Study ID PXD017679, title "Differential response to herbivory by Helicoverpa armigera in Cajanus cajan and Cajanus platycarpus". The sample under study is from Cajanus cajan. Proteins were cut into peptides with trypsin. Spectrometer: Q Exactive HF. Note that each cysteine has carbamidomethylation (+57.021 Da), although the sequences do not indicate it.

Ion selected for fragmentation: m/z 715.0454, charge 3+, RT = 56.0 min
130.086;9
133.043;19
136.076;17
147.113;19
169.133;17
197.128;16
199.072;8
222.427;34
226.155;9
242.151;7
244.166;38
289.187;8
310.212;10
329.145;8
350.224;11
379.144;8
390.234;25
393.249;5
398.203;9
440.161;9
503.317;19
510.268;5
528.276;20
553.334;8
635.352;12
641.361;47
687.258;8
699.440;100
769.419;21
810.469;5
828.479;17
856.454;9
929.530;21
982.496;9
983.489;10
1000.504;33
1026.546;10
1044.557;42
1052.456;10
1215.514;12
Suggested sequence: KAQEALQSSGVDTEPVLTAAK [0.99]
Theoretical neutral mass: 2142.1168 Da
Mass error: -1.1 ppm
Matched intensity: 70%
Bond coverage: 13 of 20
Observed mass: 2142.114 Da
Order not shown by the fragments: K1-A5, S9-G10, P15-V16
Peaks accounted for:
m/z 147.113: y1 +K
m/z 289.187: y3 +AA
m/z 390.234: y4 +T
m/z 503.317: y5 +L
m/z 699.440: y7 +PV
m/z 350.224: y7 2+
m/z 828.479: y8 +E
m/z 929.530: y9 +T
m/z 1044.557: y10 +D
m/z 528.276: b5
m/z 641.361: b6 +L
m/z 769.419: b7 +Q
m/z 856.454: b8 +S
m/z 1000.504: b10 +SG
m/z 130.086: y1-NH3
m/z 810.469: y8-H2O
m/z 1026.546: y10-H2O
m/z 510.268: b5-H2O
m/z 982.496: b10-H2O
m/z 169.133: int PV-CO
m/z 197.128: int PV
m/z 242.151: int LQ
m/z 310.212: int PVL
m/z 329.145: int AQE
m/z 553.334: int PVLTAA